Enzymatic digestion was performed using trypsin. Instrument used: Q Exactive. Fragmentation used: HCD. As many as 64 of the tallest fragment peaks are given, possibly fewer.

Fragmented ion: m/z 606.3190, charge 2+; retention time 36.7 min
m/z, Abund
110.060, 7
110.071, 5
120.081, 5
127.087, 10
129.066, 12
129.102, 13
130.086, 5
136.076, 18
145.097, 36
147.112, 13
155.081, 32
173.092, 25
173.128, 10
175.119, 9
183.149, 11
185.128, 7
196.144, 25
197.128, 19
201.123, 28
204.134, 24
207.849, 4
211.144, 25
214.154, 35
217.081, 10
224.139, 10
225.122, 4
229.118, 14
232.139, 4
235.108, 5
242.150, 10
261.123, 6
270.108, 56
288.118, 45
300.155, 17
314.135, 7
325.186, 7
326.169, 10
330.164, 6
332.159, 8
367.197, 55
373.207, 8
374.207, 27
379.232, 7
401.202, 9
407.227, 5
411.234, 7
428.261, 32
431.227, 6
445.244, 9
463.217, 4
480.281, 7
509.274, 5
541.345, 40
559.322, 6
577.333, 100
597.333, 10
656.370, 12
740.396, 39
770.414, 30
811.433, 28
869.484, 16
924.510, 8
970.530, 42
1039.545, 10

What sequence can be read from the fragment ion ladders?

The precursor at m/z 606.3190 with charge 2+ has a neutral mass of 1210.623 Da.

Take water plus a proton (19.018) as the start and read the y series from the C-terminus:
y1 147.112: +128.094 = K
y2 204.134: +57.022 = G
y3 367.197: +163.063 = Y
y4 480.281: +113.084 = L/I
y5 577.333: +97.052 = P
y6 740.396: +163.063 = Y
y7 811.433: +71.037 = A
y8 924.510: +113.077 = L/I
y9 1039.545: +115.035 = D
From the last y ion up to MH+: 172.09 = a gap that fits A + T (order open)

b fragments, read from the N-terminus, starting with one proton (1.007):
b2 173.092: +172.085 = a gap that fits A + T (order open)
b3 288.118: +115.026 = D
b4 401.202: +113.084 = L/I

These steps get as far as <gap 172.085>DLAYPLYGK, leaving the gaps open. Any L could be I.

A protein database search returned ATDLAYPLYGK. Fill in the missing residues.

The gap of 172.085 is AT, calculated 172.085.
The whole peptide comes to 1210.623 Da, against 1210.623 measured.

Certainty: 0.99
Identified fragments: 147.11 (y1) | 204.13 (y2) | 367.20 (y3) | 480.28 (y4) | 577.33 (y5) | 740.40 (y6) | 811.43 (y7) | 924.51 (y8) | 1039.55 (y9) | 173.09 (b2) | 288.12 (b3) | 401.20 (b4) | 129.10 (y1-H2O) | 130.09 (y1-NH3) | 155.08 (b2-H2O) | 270.11 (b3-H2O) | 145.10 (a2) | 373.21 (a4) | 183.15 (internal PL-CO) | 185.13 (internal LA) | 201.12 (internal DL-CO) | 211.14 (internal PL) | 217.08 (internal TD) | 229.12 (internal DL) | 235.11 (internal AY) | 261.12 (internal YP) | 300.16 (internal DLA) | 330.16 (internal TDL) | 332.16 (internal AYP) | 374.21 (internal YPL) | 431.23 (internal PLYG) | 445.24 (internal LAYP) | 463.22 (internal DLAY) | 136.08 (imm(Y))